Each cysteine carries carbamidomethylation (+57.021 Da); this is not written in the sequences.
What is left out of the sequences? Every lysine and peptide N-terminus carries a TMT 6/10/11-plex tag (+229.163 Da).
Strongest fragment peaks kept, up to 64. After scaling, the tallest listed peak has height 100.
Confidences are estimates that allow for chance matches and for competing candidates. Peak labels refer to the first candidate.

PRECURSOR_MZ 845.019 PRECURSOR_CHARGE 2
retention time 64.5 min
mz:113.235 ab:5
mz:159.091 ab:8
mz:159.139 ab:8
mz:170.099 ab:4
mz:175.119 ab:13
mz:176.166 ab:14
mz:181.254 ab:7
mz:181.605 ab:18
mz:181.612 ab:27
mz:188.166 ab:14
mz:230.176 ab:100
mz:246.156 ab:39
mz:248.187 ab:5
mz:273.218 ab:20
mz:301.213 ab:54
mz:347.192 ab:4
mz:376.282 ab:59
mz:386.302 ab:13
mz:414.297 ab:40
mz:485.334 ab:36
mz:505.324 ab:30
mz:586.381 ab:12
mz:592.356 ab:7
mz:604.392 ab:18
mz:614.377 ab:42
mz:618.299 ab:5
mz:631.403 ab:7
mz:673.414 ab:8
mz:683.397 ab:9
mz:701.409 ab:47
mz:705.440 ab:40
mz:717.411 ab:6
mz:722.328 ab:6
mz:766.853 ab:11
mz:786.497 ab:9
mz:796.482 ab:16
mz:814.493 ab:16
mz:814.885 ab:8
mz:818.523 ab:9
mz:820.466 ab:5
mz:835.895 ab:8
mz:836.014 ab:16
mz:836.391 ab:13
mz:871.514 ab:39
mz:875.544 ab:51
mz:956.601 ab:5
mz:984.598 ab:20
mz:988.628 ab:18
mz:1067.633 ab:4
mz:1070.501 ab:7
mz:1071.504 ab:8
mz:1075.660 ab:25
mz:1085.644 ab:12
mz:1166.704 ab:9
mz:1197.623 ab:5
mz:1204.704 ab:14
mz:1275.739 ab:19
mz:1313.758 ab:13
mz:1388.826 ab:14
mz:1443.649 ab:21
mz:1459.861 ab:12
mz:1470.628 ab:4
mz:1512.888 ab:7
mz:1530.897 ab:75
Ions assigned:
a1	273.218
b1	301.213
y1	376.282
a2	386.302
b2	414.297
b3	485.334
y2	505.324
y3-H2O	586.381
y3	604.392
b4	614.377
a5	673.414
b5-H2O	683.397
b5	701.409
y4	705.440
a6	786.497
b6-H2O	796.482
b6	814.493
y5	818.523
precursor-H2O^2	836.014
b7	871.514
y6	875.544
a8	956.601
b8	984.598
y7	988.628
b9-H2O	1067.633
y8	1075.660
b9	1085.644
b10-H2O	1166.704
y9	1204.704
y10	1275.739
b11	1313.758
y11	1388.826
Leading candidate: ALAESIGITVEK
P(correct): 99%
Could also be: none
Elemental formula: C70[13C]8H135N15[15N]2O23; Intensity explained: 61%; Protein match: Lysine--tRNA ligase, heat inducible (lysU, P0A8N6); Organism: Escherichia coli

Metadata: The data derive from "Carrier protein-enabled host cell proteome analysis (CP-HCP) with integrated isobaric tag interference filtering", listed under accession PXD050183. The sample comes from Escherichia coli. Sample details: strain: DH5-alpha; material: cell lysate digest; medium: LB broth. Digestion of the proteins employed trypsin. Acquisition: HCD on Orbitrap Fusion.